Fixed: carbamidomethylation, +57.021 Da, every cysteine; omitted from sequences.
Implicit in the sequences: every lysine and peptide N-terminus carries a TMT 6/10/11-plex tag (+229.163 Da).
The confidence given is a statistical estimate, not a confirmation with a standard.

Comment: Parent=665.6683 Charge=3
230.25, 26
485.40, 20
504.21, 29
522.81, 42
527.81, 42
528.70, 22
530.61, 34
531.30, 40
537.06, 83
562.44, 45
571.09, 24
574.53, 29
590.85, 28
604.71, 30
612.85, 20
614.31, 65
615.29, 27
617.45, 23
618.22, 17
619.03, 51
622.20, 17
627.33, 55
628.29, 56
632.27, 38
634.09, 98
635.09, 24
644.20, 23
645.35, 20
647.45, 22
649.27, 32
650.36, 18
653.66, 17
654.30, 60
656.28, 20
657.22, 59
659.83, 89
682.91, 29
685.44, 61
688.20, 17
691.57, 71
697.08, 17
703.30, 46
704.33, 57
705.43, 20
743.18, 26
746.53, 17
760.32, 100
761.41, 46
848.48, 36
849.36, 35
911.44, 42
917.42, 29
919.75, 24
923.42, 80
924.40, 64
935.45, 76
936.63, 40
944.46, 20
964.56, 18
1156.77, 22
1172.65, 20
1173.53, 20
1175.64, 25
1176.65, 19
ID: AIAEAYSHYQQNQSR [99%]
Modifications: only the fixed ones; Formula: C83[13C]4H132N25[15N]O28; Calculated monoisotopic mass: 1993.9809 Da; Precursor mass error: +1.1 ppm; Intensity explained: 42%; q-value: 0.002; Protein match: E3 ubiquitin-protein ligase (PAPYR_3188, A0ABQ8UN07); Location: 2408-2422; Taxon: Paratrimastix pyriformis
Assignments: 504.21 (y4), 632.27 (y5), 760.32 (y6), 923.42 (y7), 530.61 (y8(2+)), 574.53 (y9(2+)), 656.28 (y10(2+)), 691.57 (y11(2+)), 485.40 (b3), 614.31 (b4), 685.44 (b5), 848.48 (b6), 935.45 (b7), 537.06 (b8(2+)), 746.53 (b11(2+)), 911.44 (b14(2+)), 917.42 (b7-18), 659.83 (p-18(3+)), 761.41 (y6 13C), 936.63 (b7 13C)

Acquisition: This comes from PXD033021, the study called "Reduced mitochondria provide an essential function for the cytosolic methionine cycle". Biological source: Paratrimastix pyriformis. Digestion was done with trypsin. Fragmentation by CID; spectra measured on Orbitrap Fusion. The fragment scans are low resolution (about ±0.5 m/z).